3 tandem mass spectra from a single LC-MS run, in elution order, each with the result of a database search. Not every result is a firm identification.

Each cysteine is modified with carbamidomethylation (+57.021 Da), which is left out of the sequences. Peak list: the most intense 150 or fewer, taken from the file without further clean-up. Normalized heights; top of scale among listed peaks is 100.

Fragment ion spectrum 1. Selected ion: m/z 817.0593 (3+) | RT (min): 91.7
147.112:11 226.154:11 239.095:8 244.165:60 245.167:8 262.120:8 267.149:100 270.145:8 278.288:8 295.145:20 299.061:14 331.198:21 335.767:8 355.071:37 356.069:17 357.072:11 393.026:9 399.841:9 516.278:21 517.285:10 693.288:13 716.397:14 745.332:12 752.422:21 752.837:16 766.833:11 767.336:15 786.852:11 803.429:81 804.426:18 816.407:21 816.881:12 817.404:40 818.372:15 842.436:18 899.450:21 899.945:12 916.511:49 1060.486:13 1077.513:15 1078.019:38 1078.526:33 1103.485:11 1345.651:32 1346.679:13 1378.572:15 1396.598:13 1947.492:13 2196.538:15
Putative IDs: {"FFNNQDSHLYEHLSSIGQSPK via the M+1 peak": "very high, 99%"}
Peak identities:
ion	m/z
y_1	147.112
y_2	244.165
y_3	331.198
y_5	516.278
y_7	716.397
y_8	803.429
y_9	916.511
y_16 2+	899.450
y_19 2+	1077.513
b_2	295.145
b_9	1103.485
b_12 2+	766.833
y_2-H2O	226.154
b_11-NH3	1378.572
a_2	267.149
internal FN	262.120
y_2 isotope	245.167
y_5 isotope	517.285
b_12 2+ isotope	767.336
y_8 isotope	804.426
y_16 2+ isotope	899.945
y_19 2+ isotope	1078.019
y_19 2+ 2nd isotope	1078.526

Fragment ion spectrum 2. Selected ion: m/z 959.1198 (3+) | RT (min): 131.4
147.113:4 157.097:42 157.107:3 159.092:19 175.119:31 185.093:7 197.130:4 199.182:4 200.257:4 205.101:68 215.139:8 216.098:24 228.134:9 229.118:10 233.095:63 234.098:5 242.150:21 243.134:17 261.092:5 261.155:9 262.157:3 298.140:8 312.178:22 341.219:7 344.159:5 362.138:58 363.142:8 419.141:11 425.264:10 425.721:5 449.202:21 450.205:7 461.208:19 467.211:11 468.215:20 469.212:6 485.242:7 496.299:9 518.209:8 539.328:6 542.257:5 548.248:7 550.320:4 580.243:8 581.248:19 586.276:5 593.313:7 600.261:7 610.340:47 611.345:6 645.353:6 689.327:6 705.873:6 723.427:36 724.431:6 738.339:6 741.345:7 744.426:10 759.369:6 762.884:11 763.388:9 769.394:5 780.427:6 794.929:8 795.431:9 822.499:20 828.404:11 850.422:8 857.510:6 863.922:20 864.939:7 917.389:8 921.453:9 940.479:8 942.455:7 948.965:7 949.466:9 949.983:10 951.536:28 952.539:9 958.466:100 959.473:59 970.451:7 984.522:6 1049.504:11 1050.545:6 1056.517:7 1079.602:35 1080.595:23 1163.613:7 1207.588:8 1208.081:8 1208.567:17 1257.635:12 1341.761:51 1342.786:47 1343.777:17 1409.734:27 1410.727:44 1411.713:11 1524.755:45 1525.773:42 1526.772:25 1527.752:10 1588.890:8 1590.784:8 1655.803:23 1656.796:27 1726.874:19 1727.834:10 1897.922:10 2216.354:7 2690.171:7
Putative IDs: {"TMEVSSEDVGLAM[Dioxidation]NNSVQEVINAIHR": "very low, 35%", "none of these": "moderate, 65%"}
Peak identities:
ion	m/z
y_1	175.119
y_2	312.178
y_3	425.264
y_4	496.299
y_5	610.340
y_6	723.427
y_7	822.499
y_8	951.536
y_9	1079.602
y_14	1656.796
y_15	1727.834
y_17	1897.922
y_17 2+	949.466
y_19 2+	1056.517
y_23 2+	1257.635
b_2	233.095
b_3	362.138
b_4	461.208
b_5	548.248
y_1-H2O	157.107
y_5-NH3	593.313
y_17-H2O 2+	940.479
a_2	205.101
internal GLA	242.150
internal VGLA	341.219
internal SSED	419.141
b_2 isotope	234.098
b_3 isotope	363.142
y_5 isotope	611.345
y_6 isotope	724.431
y_8 isotope	952.539

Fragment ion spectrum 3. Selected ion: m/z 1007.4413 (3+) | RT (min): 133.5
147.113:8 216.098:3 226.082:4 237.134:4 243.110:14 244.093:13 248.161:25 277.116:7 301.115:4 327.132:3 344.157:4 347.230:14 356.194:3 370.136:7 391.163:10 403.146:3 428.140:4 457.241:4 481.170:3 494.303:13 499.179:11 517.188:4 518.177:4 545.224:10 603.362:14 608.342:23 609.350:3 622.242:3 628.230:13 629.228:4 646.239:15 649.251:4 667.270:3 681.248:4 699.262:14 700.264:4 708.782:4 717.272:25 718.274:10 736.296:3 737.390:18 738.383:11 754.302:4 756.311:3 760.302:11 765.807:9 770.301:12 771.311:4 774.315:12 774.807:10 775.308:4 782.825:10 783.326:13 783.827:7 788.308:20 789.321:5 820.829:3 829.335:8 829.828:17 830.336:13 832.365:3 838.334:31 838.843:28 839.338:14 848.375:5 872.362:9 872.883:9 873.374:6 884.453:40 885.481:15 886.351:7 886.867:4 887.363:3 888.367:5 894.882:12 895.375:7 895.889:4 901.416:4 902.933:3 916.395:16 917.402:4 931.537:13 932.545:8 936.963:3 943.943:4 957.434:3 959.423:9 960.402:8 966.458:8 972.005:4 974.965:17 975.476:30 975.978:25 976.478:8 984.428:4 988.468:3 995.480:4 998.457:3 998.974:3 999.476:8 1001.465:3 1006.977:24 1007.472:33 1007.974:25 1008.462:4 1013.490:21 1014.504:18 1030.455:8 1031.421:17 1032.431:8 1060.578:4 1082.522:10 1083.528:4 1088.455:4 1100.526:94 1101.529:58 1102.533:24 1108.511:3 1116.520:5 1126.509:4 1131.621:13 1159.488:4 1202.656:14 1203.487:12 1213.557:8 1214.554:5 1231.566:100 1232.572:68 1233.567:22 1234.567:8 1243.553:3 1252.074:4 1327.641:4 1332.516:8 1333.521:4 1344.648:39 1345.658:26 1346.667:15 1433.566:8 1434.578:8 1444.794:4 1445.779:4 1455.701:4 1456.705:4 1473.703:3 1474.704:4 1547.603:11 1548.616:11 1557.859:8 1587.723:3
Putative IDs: {"AGDGSEEAAKN[Deamidated]GDETNQLMSEFENFVTK via the M+1 peak": "high, 90%"}
Peak identities:
ion	m/z
y_1	147.113
y_2	248.161
y_3	347.230
y_4	494.303
y_5	608.342
y_6	737.390
y_7	884.453
y_8	1013.490
y_9	1100.526
y_10	1231.566
y_11	1344.648
y_16 2+	966.458
y_19 2+	1116.520
y_22 2+	1252.074
b_3	244.093
b_4	301.115
b_6	517.188
b_7	646.239
b_8	717.272
b_9	788.308
b_10	916.395
b_11	1031.421
b_12	1088.455
b_13	1203.487
b_14	1332.516
b_15	1433.566
b_16	1547.603
b_16 2+	774.315
b_17 2+	838.334
b_18 2+	894.882
b_19 2+	960.402
y_8-H2O	995.480
y_9-H2O	1082.522
y_10-H2O	1213.557
y_11-NH3	1327.641
y_12-NH3	1455.701
y_16-H2O 2+	957.434
y_22-NH3 2+	1243.553
b_3-H2O	226.082
b_5-H2O	370.136
b_6-H2O	499.179
b_7-H2O	628.230
b_8-H2O	699.262
b_9-H2O	770.301
b_15-NH3 2+	708.782
b_16-NH3 2+	765.807
b_17-H2O 2+	829.335
b_17-NH3 2+	829.828
b_18-NH3 2+	886.351
a_3	216.098
internal NQ	243.110
internal EF	277.116
internal TNQ	344.157
internal NQL	356.194
internal FEN	391.163
internal GSEE	403.146
internal TNQL	457.241
y_5 isotope	609.350
b_7-H2O isotope	629.228
b_8-H2O isotope	700.264
b_8 isotope	718.274
b_9-H2O isotope	771.311
b_17-NH3 2+ isotope	830.336
b_10 isotope	917.402
b_11 isotope	1032.431
y_9-H2O isotope	1083.528
y_9 isotope	1101.529
y_9 2nd isotope	1102.533
y_10-H2O isotope	1214.554
y_10 isotope	1232.572
y_10 2nd isotope	1233.567
y_10 3rd isotope	1234.567
b_14 isotope	1333.521
y_11 isotope	1345.658
y_11 2nd isotope	1346.667
b_15 isotope	1434.578
y_12-NH3 isotope	1456.705
b_16 isotope	1548.616

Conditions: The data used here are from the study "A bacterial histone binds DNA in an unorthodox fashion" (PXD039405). Sample conditions: organism: Bdellovibrio bacteriovorus; material: cells; extract: whole cell extract; method: Q Exactive, HCD, 120 min gradient. Proteins were cut into peptides with trypsin. The experiment used HCD for fragmentation.